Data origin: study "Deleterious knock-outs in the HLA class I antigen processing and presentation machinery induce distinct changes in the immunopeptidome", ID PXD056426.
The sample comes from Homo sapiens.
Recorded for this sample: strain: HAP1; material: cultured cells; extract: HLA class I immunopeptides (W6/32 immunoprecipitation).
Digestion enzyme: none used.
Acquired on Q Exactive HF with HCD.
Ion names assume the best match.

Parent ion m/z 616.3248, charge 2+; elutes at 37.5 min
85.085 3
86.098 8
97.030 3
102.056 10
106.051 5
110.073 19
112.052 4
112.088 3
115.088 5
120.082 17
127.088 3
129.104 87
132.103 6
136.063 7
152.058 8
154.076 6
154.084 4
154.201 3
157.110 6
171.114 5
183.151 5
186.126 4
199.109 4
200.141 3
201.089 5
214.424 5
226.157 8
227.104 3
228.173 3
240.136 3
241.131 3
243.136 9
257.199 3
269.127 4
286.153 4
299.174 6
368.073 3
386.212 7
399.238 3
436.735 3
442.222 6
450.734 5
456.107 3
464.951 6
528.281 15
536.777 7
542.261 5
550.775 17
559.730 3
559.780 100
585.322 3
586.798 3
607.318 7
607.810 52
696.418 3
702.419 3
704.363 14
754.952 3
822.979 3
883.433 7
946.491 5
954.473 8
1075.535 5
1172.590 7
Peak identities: y1 (132.10); y6 (704.36); y8 (946.49); y9 (1075.54); b2 (286.15); b3 (399.24); b4 (528.28); b6(2+) (386.21); b7(2+) (450.73); b9(2+) (550.78); y2-H2O (243.14); b2-NH3 (269.13); b7-NH3 (883.43); b7-NH3(2+) (442.22); b8-NH3 (954.47); b9-NH3(2+) (542.26); prec-H2O(2+) (607.32); prec-NH3(2+) (607.81); imm. L/I (86.10); imm. E (102.06); imm. R-NH3 (112.09)
Peptide: RELESREAEL (prob. 99%)
Modifications: none
Elemental formula: C50H86N16O20
Calculated mass: 1230.6204 Da
Intensity explained: 34%
Bonds covered: 7 of 9
Taxon: Homo sapiens
Order taken from the database: S5-R6, A8-E9